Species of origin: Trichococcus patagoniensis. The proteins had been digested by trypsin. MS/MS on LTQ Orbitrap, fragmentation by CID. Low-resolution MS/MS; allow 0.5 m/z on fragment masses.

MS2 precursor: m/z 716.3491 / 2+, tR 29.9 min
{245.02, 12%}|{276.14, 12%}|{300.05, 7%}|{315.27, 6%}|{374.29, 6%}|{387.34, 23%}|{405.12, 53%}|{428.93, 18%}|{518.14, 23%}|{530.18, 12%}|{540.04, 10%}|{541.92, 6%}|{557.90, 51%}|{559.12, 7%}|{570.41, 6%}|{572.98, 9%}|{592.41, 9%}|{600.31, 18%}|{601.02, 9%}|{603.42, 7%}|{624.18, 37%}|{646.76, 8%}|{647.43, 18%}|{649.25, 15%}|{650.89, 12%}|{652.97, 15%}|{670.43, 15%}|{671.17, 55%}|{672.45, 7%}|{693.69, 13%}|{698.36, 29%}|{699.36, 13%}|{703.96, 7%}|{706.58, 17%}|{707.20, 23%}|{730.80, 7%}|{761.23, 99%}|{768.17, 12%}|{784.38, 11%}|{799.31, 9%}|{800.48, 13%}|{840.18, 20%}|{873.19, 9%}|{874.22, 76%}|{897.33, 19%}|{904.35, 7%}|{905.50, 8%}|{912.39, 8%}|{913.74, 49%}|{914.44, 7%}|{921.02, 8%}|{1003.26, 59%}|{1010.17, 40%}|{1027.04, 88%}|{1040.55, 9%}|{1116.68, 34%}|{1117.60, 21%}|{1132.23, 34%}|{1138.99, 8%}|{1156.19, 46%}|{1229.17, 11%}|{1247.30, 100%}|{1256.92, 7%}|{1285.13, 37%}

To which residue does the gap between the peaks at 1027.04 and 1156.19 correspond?
Observed difference: 129.15. Matching residue: glutamate (E). Residue mass: 129.04.

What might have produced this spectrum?
1. ALDEELNEIEEK (confident, 99%)

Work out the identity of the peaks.
276.14 = y2, 300.05 = b3, 405.12 = y3, 428.93 = b4, 518.14 = y4, 540.04 = b5-H2O, 557.90 = b5, 624.18 = y10^2+, 652.97 = b6-H2O, 671.17 = b6, 707.20 = p-H2O^2+, 761.23 = y6, 768.17 = b7-NH3, 874.22 = y7, 1003.26 = y8, 1027.04 = b9, 1132.23 = y9, 1156.19 = b10, 1247.30 = y10, 1285.13 = b11

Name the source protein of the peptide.
Serine--tRNA ligase (serS, A0A2T5IIC9), residues 85 to 96.